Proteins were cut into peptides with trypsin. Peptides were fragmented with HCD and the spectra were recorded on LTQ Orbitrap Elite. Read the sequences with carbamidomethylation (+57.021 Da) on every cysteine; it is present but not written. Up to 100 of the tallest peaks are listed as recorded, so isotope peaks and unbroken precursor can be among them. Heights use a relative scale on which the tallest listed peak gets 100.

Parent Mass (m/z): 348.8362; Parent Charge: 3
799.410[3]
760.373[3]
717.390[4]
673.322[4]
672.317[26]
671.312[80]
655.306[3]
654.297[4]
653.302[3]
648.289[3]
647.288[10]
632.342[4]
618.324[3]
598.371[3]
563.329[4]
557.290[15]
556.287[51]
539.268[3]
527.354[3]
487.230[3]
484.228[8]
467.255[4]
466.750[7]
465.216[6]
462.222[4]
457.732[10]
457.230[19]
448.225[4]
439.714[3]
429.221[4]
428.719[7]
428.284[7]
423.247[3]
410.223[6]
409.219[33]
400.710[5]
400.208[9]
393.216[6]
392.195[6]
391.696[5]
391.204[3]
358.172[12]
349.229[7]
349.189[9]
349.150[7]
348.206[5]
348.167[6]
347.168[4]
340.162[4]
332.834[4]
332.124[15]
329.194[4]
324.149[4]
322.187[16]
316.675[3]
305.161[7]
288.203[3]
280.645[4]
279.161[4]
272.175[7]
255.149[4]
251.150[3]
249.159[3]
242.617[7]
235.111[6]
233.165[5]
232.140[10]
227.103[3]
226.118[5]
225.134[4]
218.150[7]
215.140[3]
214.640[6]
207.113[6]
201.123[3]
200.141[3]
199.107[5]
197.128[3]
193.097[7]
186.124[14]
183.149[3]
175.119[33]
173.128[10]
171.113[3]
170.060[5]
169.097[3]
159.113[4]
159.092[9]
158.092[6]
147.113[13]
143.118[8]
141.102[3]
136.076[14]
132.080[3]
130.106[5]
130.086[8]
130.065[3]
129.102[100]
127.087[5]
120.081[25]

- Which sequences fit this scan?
  MGGKDFSFR
Posterior probability: 99%

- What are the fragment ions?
  175.119 [y1], 322.187 [y2], 409.219 [y3], 556.287 [y4], 671.312 [y5], 799.410 [y6], 400.208 [y6 2+], 428.719 [y7 2+], 457.230 [y8 2+], 158.092 [y1-NH3], 305.161 [y2-NH3], 392.195 [y3-NH3], 653.302 [y5-H2O], 391.696 [y6-NH3 2+], 448.225 [y8-H2O 2+], 186.124 [int. GK], 358.172 [int. GGKD], 120.081 [immonium F], 400.710 [y6 2+ M+1], 410.223 [y3 M+1], 429.221 [y7 2+ M+1], 457.732 [y8 2+ M+1], 557.290 [y4 M+1], 672.317 [y5 M+1], 673.322 [y5 M+2]

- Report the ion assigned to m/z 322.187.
  Assignment for m/z 322.187: y2, i.e. the last 2 residues (FR), charge 1+.

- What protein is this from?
  Atlastin-3 (Atl3, Q91YH5), residues 404 to 412.